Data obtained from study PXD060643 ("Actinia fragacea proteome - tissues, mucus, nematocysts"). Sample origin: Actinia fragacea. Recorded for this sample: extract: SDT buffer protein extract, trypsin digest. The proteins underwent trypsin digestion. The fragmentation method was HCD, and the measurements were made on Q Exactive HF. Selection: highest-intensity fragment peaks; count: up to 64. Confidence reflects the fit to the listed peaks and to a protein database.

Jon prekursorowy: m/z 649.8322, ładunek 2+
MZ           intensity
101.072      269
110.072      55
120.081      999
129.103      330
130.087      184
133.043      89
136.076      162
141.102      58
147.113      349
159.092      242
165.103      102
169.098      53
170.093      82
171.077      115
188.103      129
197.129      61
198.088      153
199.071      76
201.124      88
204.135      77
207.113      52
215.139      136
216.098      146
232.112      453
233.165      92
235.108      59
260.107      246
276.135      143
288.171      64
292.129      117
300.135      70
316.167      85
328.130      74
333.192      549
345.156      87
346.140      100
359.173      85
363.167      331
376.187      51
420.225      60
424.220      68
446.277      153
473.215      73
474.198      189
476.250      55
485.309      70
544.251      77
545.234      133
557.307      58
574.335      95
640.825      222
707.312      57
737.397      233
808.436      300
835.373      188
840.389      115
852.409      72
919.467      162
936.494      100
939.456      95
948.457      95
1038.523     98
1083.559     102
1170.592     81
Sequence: QSFQAYQIWK (high, 99%)
Formula: C62H87N15O16
Monoisotopic mass: 1297.6455 Da
Mass error: +3.3 ppm
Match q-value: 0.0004
Protein: Endothelin-converting enzyme homolog isoform X1 (LOC116305239, A0A6P8IYD3)
Neutral mass: 1297.650 Da
Residues the ladder does not order: none
Annotation:
ion	m/z
a1	101.07
imm F	120.08
y1-18	129.10
y1-17	130.09
imm Y	136.08
y1	147.11
imm W	159.09
a2	188.10
b2-18	198.09
b2-17	199.07
int(SF-28)	207.11
b2	216.10
int(SF)	235.11
int(FQ)	276.14
int(YQ)	292.13
y2-17	316.17
y2	333.19
b3-18	345.16
b3-17	346.14
b3	363.17
y3	446.28
b4-18	473.22
b4-17	474.20
int(AYQI)	476.25
b5-18	544.25
b5-17	545.23
y4-17	557.31
y4	574.34
precursor-18^2	640.83
b6-18	707.31
y5	737.40
y6	808.44
b7-18	835.37
y7-17	919.47
y7	936.49
b8-18	948.46
y8	1083.56
y9	1170.59